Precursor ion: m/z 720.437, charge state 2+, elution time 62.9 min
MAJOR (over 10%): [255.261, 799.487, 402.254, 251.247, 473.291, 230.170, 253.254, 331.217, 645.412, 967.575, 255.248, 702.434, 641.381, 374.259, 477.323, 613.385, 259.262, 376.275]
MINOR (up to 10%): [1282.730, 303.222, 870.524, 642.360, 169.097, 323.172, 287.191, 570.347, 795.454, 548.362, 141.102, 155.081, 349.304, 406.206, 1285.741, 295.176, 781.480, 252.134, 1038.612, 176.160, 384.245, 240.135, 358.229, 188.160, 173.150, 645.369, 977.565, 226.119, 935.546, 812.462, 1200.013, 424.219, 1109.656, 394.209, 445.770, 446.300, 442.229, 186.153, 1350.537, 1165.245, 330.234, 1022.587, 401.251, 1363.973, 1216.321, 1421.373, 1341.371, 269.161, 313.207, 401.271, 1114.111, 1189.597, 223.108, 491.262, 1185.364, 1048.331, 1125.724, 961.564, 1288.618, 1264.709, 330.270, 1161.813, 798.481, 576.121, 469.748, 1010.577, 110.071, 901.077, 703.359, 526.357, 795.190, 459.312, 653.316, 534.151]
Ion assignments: 799.487 -> y6; 402.254 -> b2; 473.291 -> b3; 230.170 -> intact tag; 331.217 -> b1; 645.412 -> y4; 967.575 -> y8; 702.434 -> y5; 641.381 -> b5; 374.259 -> a2; 477.323 -> y2; 613.385 -> a5; 376.275 -> y1; 303.222 -> a1; 870.524 -> y7; 169.097 -> int. AP; 323.172 -> int. PAPG; 570.347 -> b4; 795.454 -> b7; 548.362 -> y3; 141.102 -> int. AP-28; 155.081 -> int. PG; 781.480 -> y6-18; 252.134 -> int. PGP; 1038.612 -> y9; 384.245 -> b2-18; 240.135 -> int. AAP; 226.119 -> int. APG; 424.219 -> int. PGPAT; 1109.656 -> y10; 491.262 -> int. PAPGPA; 459.312 -> y2-18
Hits:
#1 [TMT6plex]-TAAPAPGPATK[TMT6plex] (0.99)
Molecular formula: C59[13C]8H112N14[15N]2O18; Calculated monoisotopic mass: 1438.8550 Da; Protein match: Transglutaminase-like domain-containing protein (MGAL_10B086807, A0A8B6H439); Location: 627-637; Precursor neutral mass: 1438.859 Da; Stretches of unproven order: none

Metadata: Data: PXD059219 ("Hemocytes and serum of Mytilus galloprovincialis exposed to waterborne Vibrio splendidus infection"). This one is from Mytilus galloprovincialis. The sample: run type: fraction series; material: hemocytes; tmt mix: 5 control and 5 Vibrio splendidus infected pools; fraction: high pH fraction 5. Digestion of the proteins employed trypsin. MS used: LTQ Orbitrap Elite.